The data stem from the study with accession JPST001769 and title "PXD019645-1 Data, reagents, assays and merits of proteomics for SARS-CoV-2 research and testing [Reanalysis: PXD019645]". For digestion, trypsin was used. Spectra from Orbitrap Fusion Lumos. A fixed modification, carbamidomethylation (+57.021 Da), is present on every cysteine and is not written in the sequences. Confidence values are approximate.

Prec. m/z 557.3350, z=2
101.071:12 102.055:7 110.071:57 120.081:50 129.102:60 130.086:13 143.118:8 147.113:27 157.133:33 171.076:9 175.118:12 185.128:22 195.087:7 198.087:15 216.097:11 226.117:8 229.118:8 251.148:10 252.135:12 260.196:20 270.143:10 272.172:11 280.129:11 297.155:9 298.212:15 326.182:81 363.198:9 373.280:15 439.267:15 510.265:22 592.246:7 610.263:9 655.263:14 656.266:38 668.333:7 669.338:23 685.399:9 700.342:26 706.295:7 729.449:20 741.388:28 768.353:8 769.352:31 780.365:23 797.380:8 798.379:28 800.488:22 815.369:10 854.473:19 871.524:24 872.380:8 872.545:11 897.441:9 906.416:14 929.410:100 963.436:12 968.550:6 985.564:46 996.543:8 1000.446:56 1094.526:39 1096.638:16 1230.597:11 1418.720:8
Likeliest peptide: KNAAGALDLLK [secure, 99%]
Formula: C49H88N14O15
Calculated monoisotopic mass: 1112.6554 Da
Neutral mass: 1112.655 Da
Order not shown by the fragments: G5-D8
Ions assigned:
ion	m/z
y1-H2O	129.102
y1-NH3	130.086
y1	147.113
b2-NH3	226.117
y2	260.196
b3-NH3	297.155
y3	373.280
y7	729.449
b8	741.388
y8	800.488
b9	854.473
y9	871.524
y10	985.564